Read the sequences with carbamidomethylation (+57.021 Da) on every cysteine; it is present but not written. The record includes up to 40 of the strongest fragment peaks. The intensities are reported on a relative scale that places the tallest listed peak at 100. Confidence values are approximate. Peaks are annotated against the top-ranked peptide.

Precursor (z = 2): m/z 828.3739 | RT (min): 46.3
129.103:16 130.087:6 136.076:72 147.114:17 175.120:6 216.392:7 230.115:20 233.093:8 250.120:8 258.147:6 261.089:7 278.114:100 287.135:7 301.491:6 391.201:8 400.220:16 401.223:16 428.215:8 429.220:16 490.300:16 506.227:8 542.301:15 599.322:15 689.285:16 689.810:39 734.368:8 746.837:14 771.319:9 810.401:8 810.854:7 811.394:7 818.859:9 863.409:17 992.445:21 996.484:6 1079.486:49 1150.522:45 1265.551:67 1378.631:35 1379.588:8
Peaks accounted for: 147.114 -> y1 +K, 490.300 -> y4 +TNK, 734.368 -> y6 +ED, 863.409 -> y7 +E, 992.445 -> y8 +E, 1079.486 -> y9 +S, 1150.522 -> y10 +A, 1265.551 -> y11 +D, 1378.631 -> y12 +L, 689.810 -> y12²⁺, 746.837 -> y13²⁺ +N, 278.114 -> b2 +YN, 391.201 -> b3 +L, 506.227 -> b4 +D, 129.103 -> y1-H2O, 130.087 -> y1-NH3, 261.089 -> b2-NH3, 250.120 -> a2, 136.076 -> Imm-Y
Rank 1: YNLDASEEEDTNKK [0.99]
PTMs: none; Mass error: +0.6 ppm; Backbone bonds with an ion: 10 of 13; Source protein: Zinc finger Ran-binding domain-containing protein 2 (ZRANB2, Q5ZLX5); Protein's organism: Gallus gallus; Measured neutral mass: 1654.733 Da

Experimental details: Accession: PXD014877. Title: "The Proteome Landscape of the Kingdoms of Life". Sample details: organism: Gallus gallus; fraction: high-pH fraction 7. The sample was digested using trypsin. The spectra come from Q Exactive, and fragmentation was by HCD.